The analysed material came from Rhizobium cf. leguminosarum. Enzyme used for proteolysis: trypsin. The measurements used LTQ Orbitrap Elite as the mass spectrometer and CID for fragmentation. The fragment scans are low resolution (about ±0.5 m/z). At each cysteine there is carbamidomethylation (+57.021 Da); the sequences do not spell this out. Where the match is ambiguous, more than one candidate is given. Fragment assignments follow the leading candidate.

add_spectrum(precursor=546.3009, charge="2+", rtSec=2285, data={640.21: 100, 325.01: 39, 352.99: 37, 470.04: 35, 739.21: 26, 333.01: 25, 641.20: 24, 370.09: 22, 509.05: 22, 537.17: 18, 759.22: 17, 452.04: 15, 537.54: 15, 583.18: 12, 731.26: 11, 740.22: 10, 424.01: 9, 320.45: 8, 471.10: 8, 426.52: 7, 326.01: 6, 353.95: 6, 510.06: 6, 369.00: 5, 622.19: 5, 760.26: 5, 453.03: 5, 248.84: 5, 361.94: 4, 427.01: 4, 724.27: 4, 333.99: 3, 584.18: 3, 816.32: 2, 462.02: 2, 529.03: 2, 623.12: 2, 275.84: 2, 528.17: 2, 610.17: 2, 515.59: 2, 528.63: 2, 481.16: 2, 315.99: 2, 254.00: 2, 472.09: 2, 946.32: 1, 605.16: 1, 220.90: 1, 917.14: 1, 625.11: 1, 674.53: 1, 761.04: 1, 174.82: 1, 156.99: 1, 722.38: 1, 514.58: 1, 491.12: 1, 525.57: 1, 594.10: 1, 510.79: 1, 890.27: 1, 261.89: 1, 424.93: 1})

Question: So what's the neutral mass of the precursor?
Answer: It comes to 1090.587 Da, via (m/z − 1.00728) × 2.

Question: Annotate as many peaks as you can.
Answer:
* 333.01 = y3
* 470.04 = y4
* 583.18 = y5
* 640.21 = y6
* 320.45 = y6^2
* 739.21 = y7
* 370.09 = y7^2
* 426.52 = y8^2
* 462.02 = y9^2
* 352.99 = b4
* 452.04 = b5
* 509.05 = b6
* 759.22 = b8
* 816.32 = b9
* 325.01 = a4
* 424.01 = a5
* 731.26 = a8
* 537.17 = p-H2O^2
* 353.95 = b4 isotope
* 471.10 = y4 isotope
* 510.06 = b6 isotope
* 584.18 = y5 isotope
* 641.20 = y6 isotope
* 740.22 = y7 isotope
* 760.26 = b8 isotope

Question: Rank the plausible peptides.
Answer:
#1 (pyro)-QGAIVGLHGTR (confidence 99%)